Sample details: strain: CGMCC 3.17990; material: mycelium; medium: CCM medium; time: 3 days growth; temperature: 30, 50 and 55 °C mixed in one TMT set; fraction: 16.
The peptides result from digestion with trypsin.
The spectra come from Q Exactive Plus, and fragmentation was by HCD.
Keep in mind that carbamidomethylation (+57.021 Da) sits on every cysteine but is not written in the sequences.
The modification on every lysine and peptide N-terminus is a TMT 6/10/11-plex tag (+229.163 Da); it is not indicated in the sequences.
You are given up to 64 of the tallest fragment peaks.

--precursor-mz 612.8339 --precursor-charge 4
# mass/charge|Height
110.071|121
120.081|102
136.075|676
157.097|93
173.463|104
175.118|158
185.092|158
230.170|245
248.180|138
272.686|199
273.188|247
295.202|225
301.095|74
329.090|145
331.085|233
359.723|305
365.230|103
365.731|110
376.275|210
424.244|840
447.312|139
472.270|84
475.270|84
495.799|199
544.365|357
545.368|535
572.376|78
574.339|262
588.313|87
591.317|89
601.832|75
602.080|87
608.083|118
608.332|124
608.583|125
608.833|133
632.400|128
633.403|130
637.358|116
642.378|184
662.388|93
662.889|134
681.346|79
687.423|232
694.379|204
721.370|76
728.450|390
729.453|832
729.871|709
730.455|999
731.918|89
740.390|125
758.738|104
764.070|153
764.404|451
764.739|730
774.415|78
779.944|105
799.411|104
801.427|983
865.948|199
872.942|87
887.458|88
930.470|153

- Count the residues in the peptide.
  Length: 18 residues.

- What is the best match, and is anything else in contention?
  GTSVIFRPGENVDEEGKR
Assignment confidence: confident, 99%

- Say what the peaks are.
  120.081 = immonium F, 175.118 = y1, 230.170 = whole tag, 295.202 = y3²⁺, 359.723 = y4²⁺, 424.244 = y5²⁺, 475.270 = b3, 495.799 = b7²⁺, 572.376 = y3-NH3, 574.339 = b4, 588.313 = y8²⁺, 608.332 = prec-H2O⁴⁺, 608.583 = prec-NH3⁴⁺, 608.833 = prec-NH3⁴⁺ M+1, 637.358 = b10²⁺, 681.346 = y10²⁺, 687.423 = b5, 694.379 = b11²⁺, 729.871 = y11²⁺, 758.738 = b17³⁺, 799.411 = y12-NH3²⁺, 801.427 = b13²⁺, 865.948 = b14²⁺, 872.942 = y13-NH3²⁺, 930.470 = b15²⁺

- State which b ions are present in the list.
  b3, b4, b5, b7, b10, b11, b13, b14, b15 and b17.

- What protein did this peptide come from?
  Putative inositol polyphosphate protein (CTHT_0061260, G0SF95, Chaetomium thermophilum), residues 642 to 659.

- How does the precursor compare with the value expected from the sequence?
  The mass error is -4.5 ppm, as the calculated m/z is 612.8366.